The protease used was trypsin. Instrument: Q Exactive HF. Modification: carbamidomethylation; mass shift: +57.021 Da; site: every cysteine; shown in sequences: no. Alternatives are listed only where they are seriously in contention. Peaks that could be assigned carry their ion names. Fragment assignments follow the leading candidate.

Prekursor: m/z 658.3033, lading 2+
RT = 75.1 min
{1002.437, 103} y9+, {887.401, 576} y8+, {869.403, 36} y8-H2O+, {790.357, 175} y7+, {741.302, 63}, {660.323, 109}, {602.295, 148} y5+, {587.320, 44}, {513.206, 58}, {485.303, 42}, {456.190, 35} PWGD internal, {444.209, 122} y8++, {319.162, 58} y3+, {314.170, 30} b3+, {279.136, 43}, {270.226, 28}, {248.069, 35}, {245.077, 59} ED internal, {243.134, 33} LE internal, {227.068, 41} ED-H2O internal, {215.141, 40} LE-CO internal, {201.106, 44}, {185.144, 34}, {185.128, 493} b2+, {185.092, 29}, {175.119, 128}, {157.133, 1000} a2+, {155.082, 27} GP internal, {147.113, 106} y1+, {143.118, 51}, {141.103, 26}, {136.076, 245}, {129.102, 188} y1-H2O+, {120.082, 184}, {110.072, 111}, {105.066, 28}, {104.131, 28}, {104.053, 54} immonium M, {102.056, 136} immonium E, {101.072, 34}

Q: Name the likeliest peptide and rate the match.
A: ALEDPMGPWGDK - very strong